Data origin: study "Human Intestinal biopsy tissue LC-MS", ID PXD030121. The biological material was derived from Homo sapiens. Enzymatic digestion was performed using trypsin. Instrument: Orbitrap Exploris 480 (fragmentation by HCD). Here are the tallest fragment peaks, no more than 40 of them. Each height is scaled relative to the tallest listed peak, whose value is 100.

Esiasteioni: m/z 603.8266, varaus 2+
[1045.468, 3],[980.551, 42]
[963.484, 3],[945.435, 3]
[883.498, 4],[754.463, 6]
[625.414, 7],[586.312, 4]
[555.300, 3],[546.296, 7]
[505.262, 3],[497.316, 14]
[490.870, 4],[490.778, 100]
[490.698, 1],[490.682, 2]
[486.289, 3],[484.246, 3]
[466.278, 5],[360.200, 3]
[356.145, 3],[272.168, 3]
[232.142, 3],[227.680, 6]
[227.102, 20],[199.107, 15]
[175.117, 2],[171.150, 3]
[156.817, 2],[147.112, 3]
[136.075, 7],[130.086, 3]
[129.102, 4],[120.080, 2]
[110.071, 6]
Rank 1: PEPEEKPKPR (confident)
Modified residues: none | Formula: C53H87N15O17 | Mass error: -1.5 ppm | Explained intensity: 75% | Source protein: Calpastatin (CAST, P20810) | Position in protein: 354-363 | Taxon: Homo sapiens | Observed mass: 1205.639 Da | Termini: one end was not made by the enzyme | Stretches of unproven order: P7-K8
Assignments:
y1: 175.117
y2: 272.168
y4: 497.316
y5: 625.414
y6: 754.463
y7: 883.498
y8: 980.551
y8 2+: 490.778
y9 2+: 555.300
b2: 227.102
y9-H2O 2+: 546.296
a2: 199.107
int. EPE: 356.145